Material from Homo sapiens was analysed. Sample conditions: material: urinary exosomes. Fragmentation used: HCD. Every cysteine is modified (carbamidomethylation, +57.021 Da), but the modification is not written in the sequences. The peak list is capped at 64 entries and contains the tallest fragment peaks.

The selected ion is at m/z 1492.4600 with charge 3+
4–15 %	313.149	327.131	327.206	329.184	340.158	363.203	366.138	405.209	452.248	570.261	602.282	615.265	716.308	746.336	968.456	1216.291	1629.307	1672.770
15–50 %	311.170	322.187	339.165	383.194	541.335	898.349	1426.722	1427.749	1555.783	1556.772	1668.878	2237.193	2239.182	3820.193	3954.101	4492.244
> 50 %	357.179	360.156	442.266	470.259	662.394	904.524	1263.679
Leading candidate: [+43.0058]-DRIATLGYLPTQQDVLRVRVPTTGIIEYPFDLENIIFR
Confidence: 60%
Measured neutral mass: 4474.358 Da
Annotation: y2 at 322.187, y5 at 662.394, y7 at 904.524, y10 at 1263.679, y11 at 1426.722, y12 at 1555.783, y13 at 1668.878, y19 at 2237.193, int. LEN-H2O at 339.165, int. LEN at 357.179, int. PFD at 360.156, int. LENI at 470.259, int. PFDLE at 602.282